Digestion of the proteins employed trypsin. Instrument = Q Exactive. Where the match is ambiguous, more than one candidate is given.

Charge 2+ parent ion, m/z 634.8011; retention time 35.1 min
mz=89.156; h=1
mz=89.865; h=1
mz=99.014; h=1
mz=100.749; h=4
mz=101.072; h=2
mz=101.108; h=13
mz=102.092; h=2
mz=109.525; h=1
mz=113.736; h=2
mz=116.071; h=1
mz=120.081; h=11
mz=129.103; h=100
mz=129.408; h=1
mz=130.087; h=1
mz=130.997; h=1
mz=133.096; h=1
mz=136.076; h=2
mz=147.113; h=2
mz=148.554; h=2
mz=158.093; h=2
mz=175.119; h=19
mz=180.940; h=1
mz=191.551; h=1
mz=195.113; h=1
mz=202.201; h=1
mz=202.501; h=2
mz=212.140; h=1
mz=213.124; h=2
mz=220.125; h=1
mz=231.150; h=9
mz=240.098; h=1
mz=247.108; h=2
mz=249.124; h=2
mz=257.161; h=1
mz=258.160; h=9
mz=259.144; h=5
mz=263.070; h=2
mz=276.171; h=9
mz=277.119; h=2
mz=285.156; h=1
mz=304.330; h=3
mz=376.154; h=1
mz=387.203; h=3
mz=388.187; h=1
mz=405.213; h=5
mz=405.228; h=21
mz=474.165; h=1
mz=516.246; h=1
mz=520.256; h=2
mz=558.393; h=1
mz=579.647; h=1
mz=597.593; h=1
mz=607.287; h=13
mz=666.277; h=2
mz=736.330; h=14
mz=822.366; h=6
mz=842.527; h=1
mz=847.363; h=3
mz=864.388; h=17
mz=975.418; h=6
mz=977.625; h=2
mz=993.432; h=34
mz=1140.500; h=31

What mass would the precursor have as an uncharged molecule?
1267.588 Da, where the mass equals 2 times (m/z − 1.00728).

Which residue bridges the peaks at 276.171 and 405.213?
Gap: 129.042 | Match: glutamate (E) | Residue mass: 129.043

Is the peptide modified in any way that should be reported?
Modifications to report: none.

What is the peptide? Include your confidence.
KFEQESDMVR [99%]

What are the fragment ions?
y1+ 175.119
y3+ 405.228
y4+ 520.256
y5+ 607.287
y6+ 736.330
y8+ 993.432
y9+ 1140.500
b2+ 276.171
b3+ 405.213
y1-NH3+ 158.093
y2-NH3+ 257.161
y8-H2O+ 975.418
b2-H2O+ 258.160
b2-NH3+ 259.144
b3-H2O+ 387.203
b3-NH3+ 388.187
b4-NH3+ 516.246
a1+ 101.108
internal FE-CO 249.124
internal FE 277.119
Imm-Q 101.072
Imm-F 120.081